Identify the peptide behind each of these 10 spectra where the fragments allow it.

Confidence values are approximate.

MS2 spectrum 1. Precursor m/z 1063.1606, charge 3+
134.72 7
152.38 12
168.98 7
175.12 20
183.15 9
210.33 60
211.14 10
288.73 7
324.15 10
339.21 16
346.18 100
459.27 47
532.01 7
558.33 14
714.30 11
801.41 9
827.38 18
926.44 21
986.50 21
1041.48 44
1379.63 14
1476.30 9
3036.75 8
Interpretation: WHDQFIVDPIQGGAGTSM(ox)NMNANEVIGNR, 50%; or WHDQFIVDPIQGGAGTSMNM(ox)NANEVIGNR, 40%
Localization is not certain.
Peak assignments (best match): 175.12 = y1+, 183.15 = internal PI-CO, 211.14 = internal PI, 324.15 = b2+, 346.18 = y3+, 459.27 = y4+, 558.33 = y5+, 714.30 = b5+, 801.41 = y7+, 827.38 = b6+, 926.44 = b7+, 986.50 = y9+, 1041.48 = b8+

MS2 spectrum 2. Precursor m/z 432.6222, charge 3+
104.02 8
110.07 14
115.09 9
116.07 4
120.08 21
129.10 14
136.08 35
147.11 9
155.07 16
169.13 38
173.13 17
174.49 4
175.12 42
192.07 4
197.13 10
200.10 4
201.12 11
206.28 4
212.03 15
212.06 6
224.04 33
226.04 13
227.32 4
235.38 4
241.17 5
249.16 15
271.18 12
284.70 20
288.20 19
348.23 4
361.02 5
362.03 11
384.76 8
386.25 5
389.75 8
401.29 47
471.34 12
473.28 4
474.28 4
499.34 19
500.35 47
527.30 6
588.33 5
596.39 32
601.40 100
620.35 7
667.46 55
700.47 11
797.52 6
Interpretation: TRKLPVTVLLR, 99%
Theoretical neutral mass: 1294.8449 Da; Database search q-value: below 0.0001
Peak assignments: 169.13 = internal PV-CO, 173.13 = internal VT-CO, 175.12 = y1+, 197.13 = internal PV, 201.12 = internal VT, 241.17 = b4-H2O++, 271.18 = y2-NH3+, 288.20 = y2+, 348.23 = b6++, 386.25 = b3+, 389.75 = b7-H2O++, 401.29 = y3+, 471.34 = a4+, 499.34 = b4+, 500.35 = y4+, 596.39 = b5+, 601.40 = y5+, 700.47 = y6+, 797.52 = y7+

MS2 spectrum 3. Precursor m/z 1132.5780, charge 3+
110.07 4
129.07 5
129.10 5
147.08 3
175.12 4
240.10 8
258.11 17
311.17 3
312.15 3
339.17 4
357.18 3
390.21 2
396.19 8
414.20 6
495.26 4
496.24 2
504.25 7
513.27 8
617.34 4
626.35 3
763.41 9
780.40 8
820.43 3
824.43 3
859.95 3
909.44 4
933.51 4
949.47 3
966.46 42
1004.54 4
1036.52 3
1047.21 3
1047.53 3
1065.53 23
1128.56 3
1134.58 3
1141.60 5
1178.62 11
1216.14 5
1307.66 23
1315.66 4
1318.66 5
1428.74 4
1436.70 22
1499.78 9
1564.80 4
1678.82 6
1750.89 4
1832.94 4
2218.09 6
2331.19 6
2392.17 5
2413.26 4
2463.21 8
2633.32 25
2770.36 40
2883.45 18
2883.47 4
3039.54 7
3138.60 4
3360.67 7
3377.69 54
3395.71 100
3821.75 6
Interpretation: EQVGVIHGIAHC[+71.0371]IAFANKEELVGEYLNTNR, 90%
Peak assignments: 110.07 = imm(H), 175.12 = y1+, 240.10 = b2-H2O+, 258.11 = b2+, 339.17 = b3-H2O+, 357.18 = b3+, 390.21 = y3+, 396.19 = b4-H2O+, 414.20 = b4+, 495.26 = b5-H2O+, 496.24 = b5-NH3+, 504.25 = y4+, 513.27 = b5+, 617.34 = y5+, 626.35 = b6+, 763.41 = b7+, 780.40 = y6+, 820.43 = b8+, 909.44 = y7+, 933.51 = b9+, 966.46 = y8+, 1004.54 = b10+, 1036.52 = b19-NH3++, 1047.53 = y9-H2O+, 1065.53 = y9+, 1141.60 = b11+, 1178.62 = y10+, 1307.66 = y11+, 1315.66 = b12+, 1428.74 = b13+, 1436.70 = y12+, 1499.78 = b14+, 1564.80 = y13+, 1678.82 = y14+, 2218.09 = b20+, 2331.19 = b21+, 2392.17 = y20+, 2413.26 = b22-NH3+, 2463.21 = y21+, 2633.32 = y23+, 2770.36 = y24+, 2883.45 = y25+, 3039.54 = y27+, 3138.60 = y28+, 3395.71 = p+

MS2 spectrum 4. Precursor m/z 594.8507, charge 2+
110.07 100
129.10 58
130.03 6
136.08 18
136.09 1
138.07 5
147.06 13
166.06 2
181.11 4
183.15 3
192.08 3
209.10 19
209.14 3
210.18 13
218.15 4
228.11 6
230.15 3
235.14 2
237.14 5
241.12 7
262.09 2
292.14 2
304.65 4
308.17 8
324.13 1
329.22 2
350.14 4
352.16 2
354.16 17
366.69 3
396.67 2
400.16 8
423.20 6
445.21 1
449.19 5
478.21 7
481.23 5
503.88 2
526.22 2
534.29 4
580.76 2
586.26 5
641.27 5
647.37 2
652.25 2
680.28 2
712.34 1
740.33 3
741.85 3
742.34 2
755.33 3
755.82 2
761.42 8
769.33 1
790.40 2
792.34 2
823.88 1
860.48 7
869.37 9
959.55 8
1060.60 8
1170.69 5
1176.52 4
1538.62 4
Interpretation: KTVVNITSGAAK, 90%
Theoretical neutral mass: 1187.6874 Da; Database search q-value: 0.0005
Peak assignments: 129.10 = y1-H2O+, 218.15 = y2+, 230.15 = b2+, 329.22 = b3+, 534.29 = y6+, 647.37 = y7+, 761.42 = y8+, 860.48 = y9+, 959.55 = y10+, 1060.60 = y11+

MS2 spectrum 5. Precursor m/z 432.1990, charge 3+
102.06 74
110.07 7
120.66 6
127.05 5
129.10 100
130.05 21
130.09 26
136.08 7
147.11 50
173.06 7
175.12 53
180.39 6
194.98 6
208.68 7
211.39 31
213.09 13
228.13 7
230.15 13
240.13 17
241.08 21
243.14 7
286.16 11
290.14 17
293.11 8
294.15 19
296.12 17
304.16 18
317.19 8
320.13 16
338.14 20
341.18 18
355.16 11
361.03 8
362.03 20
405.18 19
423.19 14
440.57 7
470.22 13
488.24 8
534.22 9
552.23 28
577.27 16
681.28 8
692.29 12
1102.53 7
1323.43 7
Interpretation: NEKLEEEEM(ox)K, 99%
Theoretical neutral mass: 1293.5758 Da; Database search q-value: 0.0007
Peak assignments: 102.06 = imm(E), 129.10 = y1-H2O+, 130.09 = y1-NH3+, 147.11 = y1+, 230.15 = y2-CH4SO+, 243.14 = b4++, 294.15 = y2+, 355.16 = b3-NH3+, 405.18 = y3-H2O+, 423.19 = y3+, 488.24 = y4-CH4SO+, 534.22 = y4-H2O+, 552.23 = y4+, 681.28 = y5+

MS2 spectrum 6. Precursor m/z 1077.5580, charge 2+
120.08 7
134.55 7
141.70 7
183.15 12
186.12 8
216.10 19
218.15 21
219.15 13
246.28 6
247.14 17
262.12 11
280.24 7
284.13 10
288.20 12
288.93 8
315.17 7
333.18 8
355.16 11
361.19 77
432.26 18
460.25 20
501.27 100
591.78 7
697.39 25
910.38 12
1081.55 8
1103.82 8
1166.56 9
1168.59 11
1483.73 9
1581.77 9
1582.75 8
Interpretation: VFNVLGENIDLNEPVPADAK, 90%
Theoretical neutral mass: 2153.1004 Da; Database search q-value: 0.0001
Peak assignments: 120.08 = imm(F), 218.15 = y2+, 219.15 = a2+, 247.14 = b2+, 262.12 = internal FN, 284.13 = internal PAD, 315.17 = y3-H2O+, 333.18 = y3+, 355.16 = internal PADA, 361.19 = b3+, 432.26 = a4+, 460.25 = b4+, 501.27 = y5+, 697.39 = y7+, 1168.59 = y11+, 1581.77 = y15+

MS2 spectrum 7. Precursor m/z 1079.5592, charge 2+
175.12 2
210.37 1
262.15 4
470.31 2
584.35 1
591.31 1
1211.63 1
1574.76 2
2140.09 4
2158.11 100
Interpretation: SLLRNPNTVSEVQELSESR, 90%
Theoretical neutral mass: 2157.1026 Da; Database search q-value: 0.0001
Peak assignments: 175.12 = y1+, 262.15 = y2+, 470.31 = b4+, 584.35 = b5+, 591.31 = y5+, 1211.63 = b11+, 1574.76 = y14+, 2158.11 = p+

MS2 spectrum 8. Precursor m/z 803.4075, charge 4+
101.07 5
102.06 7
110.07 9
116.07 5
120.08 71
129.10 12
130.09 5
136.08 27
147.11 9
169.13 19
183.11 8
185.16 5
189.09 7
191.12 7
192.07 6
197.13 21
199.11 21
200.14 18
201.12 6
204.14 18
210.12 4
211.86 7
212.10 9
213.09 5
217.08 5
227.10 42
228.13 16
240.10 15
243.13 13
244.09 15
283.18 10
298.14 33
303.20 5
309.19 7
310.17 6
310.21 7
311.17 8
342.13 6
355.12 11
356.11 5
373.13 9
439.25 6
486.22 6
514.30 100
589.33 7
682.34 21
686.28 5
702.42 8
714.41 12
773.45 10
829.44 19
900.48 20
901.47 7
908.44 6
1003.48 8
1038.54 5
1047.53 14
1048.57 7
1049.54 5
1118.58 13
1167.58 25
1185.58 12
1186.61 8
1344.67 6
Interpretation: QVVPVHYNTFPVIEQDPEAFADSLPGGVGK, 90%
Theoretical neutral mass: 3209.6033 Da; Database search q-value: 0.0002
Peak assignments: 101.07 = a1+, 102.06 = imm(E), 110.07 = imm(H), 120.08 = imm(F), 129.10 = y1-H2O+, 130.09 = y1-NH3+, 136.08 = imm(Y), 147.11 = y1+, 169.13 = internal VP-CO, 183.11 = internal SL-H2O, 197.13 = internal VP, 199.11 = internal PE-CO, 200.14 = a2+, 201.12 = internal SL, 204.14 = y2+, 210.12 = b2-H2O+, 212.10 = internal PGG, 213.09 = internal DP, 227.10 = internal PE, 228.13 = b2+, 243.13 = internal IE, 244.09 = internal QD, 298.14 = internal PEA, 303.20 = y3+, 309.19 = b3-H2O+, 310.17 = b3-NH3+, 310.21 = internal PVI, 311.17 = internal PGGV, 342.13 = internal DPE, 355.12 = internal EQD-H2O, 373.13 = internal EQD, 439.25 = internal PVIE, 486.22 = internal IEQD, 514.30 = y6+, 682.34 = internal PVIEQD, 714.41 = y8+, 829.44 = y9+, 900.48 = y10+, 1038.54 = b9+, 1047.53 = y11+, 1118.58 = y12+, 1167.58 = b10-H2O+, 1185.58 = b10+, 1344.67 = y14+

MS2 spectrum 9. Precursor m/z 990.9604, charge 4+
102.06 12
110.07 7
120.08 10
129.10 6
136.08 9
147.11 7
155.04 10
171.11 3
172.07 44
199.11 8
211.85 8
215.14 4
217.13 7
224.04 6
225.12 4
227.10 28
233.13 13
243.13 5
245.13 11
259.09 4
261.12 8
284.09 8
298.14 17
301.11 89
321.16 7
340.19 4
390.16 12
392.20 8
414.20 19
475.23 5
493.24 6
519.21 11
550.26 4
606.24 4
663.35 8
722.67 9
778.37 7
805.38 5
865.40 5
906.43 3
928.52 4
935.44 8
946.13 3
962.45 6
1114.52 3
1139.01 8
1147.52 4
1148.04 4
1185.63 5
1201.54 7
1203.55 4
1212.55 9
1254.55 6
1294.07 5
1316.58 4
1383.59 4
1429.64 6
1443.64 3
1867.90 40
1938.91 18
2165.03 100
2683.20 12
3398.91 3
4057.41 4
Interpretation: NGEIPFFTGIDSPYEEPEAPELVLDSGQHDREAC[+71.0371]K, 90%
Peak assignments: 102.06 = imm(E), 110.07 = imm(H), 120.08 = imm(F), 129.10 = y1-H2O+, 136.08 = imm(Y), 147.11 = y1+, 155.04 = b2-NH3+, 171.11 = internal GI, 172.07 = b2+, 199.11 = internal EP-CO, 215.14 = internal EI-CO, 217.13 = internal PF-CO, 225.12 = internal EI-H2O, 227.10 = internal EP, 243.13 = internal EI, 245.13 = internal PF, 259.09 = internal EE, 261.12 = y4++, 284.09 = b3-NH3+, 298.14 = internal PEA, 301.11 = b3+, 321.16 = y2+, 340.19 = internal EIP, 390.16 = internal PYE, 392.20 = y3+, 414.20 = b4+, 493.24 = b5-H2O+, 519.21 = internal PYEE, 663.35 = internal PFFTGI, 805.38 = b7+, 906.43 = b8+, 962.45 = y34++++, 1114.52 = y9+, 1139.01 = y20-NH3++, 1147.52 = y20++, 1201.54 = y10+, 1203.55 = y21-NH3++, 1316.58 = y11+, 1429.64 = y12+, 1867.90 = y16+, 1938.91 = y17+, 2165.03 = y19+, 2683.20 = y23+

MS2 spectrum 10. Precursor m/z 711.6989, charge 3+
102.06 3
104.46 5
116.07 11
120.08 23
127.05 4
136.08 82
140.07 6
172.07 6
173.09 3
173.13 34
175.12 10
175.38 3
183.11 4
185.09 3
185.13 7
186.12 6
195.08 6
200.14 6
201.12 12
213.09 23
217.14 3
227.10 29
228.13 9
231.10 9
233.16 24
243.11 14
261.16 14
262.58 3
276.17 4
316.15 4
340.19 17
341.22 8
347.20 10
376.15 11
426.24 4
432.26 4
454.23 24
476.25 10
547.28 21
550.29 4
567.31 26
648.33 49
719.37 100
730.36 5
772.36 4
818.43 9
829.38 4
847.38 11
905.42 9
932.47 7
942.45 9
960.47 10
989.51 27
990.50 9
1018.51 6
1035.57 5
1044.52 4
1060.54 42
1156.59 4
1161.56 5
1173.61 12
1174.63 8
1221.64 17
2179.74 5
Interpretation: ETYPELNIIAGNVATAEATR, 99%
Theoretical neutral mass: 2132.0750 Da; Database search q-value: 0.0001
Peak assignments: 102.06 = a1+, 136.08 = imm(Y), 172.07 = internal GN, 173.09 = internal AT, 175.12 = y1+, 185.13 = internal IA, 200.14 = internal LN-CO, 213.09 = b2-H2O+, 227.10 = internal PE, 228.13 = internal LN, 231.10 = b2+, 243.11 = internal AGN, 276.17 = y2+, 340.19 = internal PEL, 341.22 = internal LNI, 347.20 = y3+, 376.15 = b3-H2O+, 454.23 = internal PELN, 476.25 = y4+, 547.28 = y5+, 567.31 = internal PELNI, 648.33 = y6+, 719.37 = y7+, 818.43 = y8+, 829.38 = b7-H2O+, 847.38 = b7+, 932.47 = y9+, 942.45 = b8-H2O+, 960.47 = b8+, 1060.54 = y11+, 1156.59 = y12-NH3+, 1173.61 = y12+

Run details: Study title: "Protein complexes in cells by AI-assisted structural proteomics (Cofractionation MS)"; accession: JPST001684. The biological material was derived from Bacillus subtilis subsp. subtilis str. 168. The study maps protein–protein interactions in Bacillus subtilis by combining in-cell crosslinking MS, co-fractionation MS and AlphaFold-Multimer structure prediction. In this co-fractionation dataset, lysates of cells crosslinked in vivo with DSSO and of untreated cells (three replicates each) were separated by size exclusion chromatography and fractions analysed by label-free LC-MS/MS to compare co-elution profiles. Peptides were produced with trypsin as the protease. Instrument: Q Exactive.